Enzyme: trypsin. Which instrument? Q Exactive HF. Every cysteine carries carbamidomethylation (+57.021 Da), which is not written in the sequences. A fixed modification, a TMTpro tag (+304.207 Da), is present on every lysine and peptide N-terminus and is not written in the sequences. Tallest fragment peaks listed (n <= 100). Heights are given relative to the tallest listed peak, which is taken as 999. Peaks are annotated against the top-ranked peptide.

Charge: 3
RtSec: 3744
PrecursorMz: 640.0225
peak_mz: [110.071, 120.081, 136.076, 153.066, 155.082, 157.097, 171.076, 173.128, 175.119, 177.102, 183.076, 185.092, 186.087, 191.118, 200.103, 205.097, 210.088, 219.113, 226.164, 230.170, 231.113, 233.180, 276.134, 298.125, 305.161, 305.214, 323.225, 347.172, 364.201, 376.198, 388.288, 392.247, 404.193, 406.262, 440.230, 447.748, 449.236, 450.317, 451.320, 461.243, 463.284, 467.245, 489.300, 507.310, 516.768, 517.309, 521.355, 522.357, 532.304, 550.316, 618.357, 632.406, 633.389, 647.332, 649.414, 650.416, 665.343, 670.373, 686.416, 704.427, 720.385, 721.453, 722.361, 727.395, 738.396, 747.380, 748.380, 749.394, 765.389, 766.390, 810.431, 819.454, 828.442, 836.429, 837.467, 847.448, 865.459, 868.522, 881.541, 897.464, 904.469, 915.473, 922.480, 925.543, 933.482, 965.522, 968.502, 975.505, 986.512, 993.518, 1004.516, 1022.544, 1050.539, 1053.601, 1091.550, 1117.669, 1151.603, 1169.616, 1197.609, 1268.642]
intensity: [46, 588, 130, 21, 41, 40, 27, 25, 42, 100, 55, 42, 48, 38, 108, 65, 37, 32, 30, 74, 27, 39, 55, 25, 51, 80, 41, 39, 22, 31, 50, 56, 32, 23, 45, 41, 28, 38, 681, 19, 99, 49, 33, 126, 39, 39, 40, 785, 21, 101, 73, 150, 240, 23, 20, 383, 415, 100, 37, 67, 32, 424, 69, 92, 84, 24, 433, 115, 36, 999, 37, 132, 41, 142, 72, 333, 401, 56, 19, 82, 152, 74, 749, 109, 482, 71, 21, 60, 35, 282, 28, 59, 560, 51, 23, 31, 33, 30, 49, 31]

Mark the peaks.
- 766.390: b5
- 522.357: y2
- 922.480: b7
- 451.320: y1
- 120.081: imm F
- 1050.539: b9
- 748.380: b5-H2O
- 721.453: y4
- 665.343: b4
- 865.459: b6
- 650.416: y3
- 847.448: b6-H2O
- 993.518: b8
- 633.389: y3-NH3
- 904.469: b7-H2O
- 632.406: y3-H2O
- 925.543: y6
- 200.103: AQ internal
- 550.316: b3
- 177.102: GF-CO internal
- 463.284: b2
- 738.396: a5
- 305.214: intact tag
- 618.357: y10-H2O^2
- 837.467: a6
- 965.522: a8
- 704.427: y4-NH3
- 205.097: GF internal
- 975.505: b8-H2O
- 1022.544: a9
- 868.522: y5
- 392.247: b1
- 276.134: AGF internal
- 1053.601: y8
- 1197.609: b10
- 186.087: GAG internal
- 157.097: VG internal
- 347.172: FAQ internal
- 191.118: FA-CO internal
- 219.113: FA internal
- 404.193: GFAQ internal
- 1268.642: b11
- 226.164: y1^2
- 1169.616: a10
- 647.332: b4-H2O
- 532.304: b3-H2O

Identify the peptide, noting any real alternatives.
SASDTVGAGFAQAK, 0.99

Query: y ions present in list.
y1, y2, y3, y4, y5, y6 and y8.

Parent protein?
Heat shock 70 kDa protein 12A (Hspa12a, A0A8I6A691), residues 283 to 296.

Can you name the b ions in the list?
b1, b2, b3, b4, b5, b6, b7, b8, b9, b10 and b11.